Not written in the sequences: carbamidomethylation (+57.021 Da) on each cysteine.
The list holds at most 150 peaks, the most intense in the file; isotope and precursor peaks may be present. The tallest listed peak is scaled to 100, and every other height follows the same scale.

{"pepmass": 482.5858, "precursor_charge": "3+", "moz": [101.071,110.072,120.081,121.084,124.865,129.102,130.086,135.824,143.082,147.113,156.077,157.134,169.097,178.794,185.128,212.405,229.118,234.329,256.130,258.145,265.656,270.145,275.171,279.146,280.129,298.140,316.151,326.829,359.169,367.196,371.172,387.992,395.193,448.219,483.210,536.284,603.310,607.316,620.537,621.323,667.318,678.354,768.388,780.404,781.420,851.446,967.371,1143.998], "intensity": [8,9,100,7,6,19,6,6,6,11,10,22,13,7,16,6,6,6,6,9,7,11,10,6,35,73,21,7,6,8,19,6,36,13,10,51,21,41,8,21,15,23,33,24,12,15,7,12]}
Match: KYELSFAAGGFQK, probability 99%
PTMs: none
Elemental formula: C68H100N16O19
Error: +0.3 ppm
Matched intensity: 46%
Bond coverage: 6 of 12
Annotated peaks:
ion	m/z
y_1+	147.11
y_2+	275.17
y_5+	536.28
y_6+	607.32
y_7+	678.35
b_5+	621.32
b_6+	768.39
y_1-H2O+	129.10
y_1-NH3+	130.09
y_2-NH3+	258.15
y_9-NH3++	448.22
b_5-H2O+	603.31
AA internal	143.08
Q immonium	101.07
F immonium	120.08
F immonium isotope	121.08

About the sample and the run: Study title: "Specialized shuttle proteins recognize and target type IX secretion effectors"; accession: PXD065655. This sample is of Flavobacterium johnsoniae origin. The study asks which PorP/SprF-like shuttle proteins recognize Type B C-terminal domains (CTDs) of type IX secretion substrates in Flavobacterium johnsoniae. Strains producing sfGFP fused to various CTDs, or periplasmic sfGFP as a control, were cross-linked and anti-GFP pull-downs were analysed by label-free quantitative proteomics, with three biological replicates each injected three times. Digestion was done with trypsin. MS instrument: Q Exactive Plus. These are deconvoluted peaks, so an ion of higher charge, the precursor included, can appear at its 1+ m/z.